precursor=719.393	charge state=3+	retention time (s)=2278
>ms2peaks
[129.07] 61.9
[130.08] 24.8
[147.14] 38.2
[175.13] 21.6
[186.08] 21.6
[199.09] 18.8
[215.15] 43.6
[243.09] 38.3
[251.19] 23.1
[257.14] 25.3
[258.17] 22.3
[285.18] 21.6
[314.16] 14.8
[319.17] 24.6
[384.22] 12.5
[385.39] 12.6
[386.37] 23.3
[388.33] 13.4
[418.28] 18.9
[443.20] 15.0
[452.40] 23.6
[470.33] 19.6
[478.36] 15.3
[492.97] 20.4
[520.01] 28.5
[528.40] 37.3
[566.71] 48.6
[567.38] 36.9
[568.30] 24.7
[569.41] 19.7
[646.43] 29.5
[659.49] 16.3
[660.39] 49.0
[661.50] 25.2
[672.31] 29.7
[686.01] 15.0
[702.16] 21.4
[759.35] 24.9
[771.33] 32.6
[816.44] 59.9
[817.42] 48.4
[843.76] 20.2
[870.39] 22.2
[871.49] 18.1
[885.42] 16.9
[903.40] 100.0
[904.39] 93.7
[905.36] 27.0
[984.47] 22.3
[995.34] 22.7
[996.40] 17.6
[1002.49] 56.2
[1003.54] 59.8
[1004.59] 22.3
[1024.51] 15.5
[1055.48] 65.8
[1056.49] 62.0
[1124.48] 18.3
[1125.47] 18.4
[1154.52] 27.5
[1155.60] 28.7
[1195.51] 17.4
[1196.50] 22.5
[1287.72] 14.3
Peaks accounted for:
y_1: 147.14
y_3: 319.17
y_4: 418.28
y_6: 660.39
y_7: 759.35
y_8: 816.44
y_9: 903.40
y_9++: 452.40
y_10: 1002.49
b_6: 672.31
b_7: 771.33
b_7++: 386.37
b_8: 870.39
b_10: 984.47
b_11: 1055.48
b_11++: 528.40
b_12: 1154.52
y_1-H2O: 129.07
y_9-H2O: 885.42
y_12-NH3: 1155.60
y_6 M+1: 661.50
Proposed peptide: TKEQANVVGGAVVSGVNQVATK
How sure: very high, 99%
Chemical formula: C91H158N28O32
Theoretical neutral mass: 2155.1597 Da
Share of listed intensity explained: 41%
Cleavages seen: 13 of 21
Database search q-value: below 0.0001
Order not shown by the fragments: T1-N6, N17-Q18, A20-T21

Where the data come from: The origin of the sample is Xenopus laevis. The sample: material: egg extract; extract: biotinylated H3.3 N-terminal tail peptide pull-down, streptavidin beads. Digestion protease: trypsin. Acquisition: HCD on Orbitrap Fusion. The fragment scans are low resolution (about ±0.5 m/z).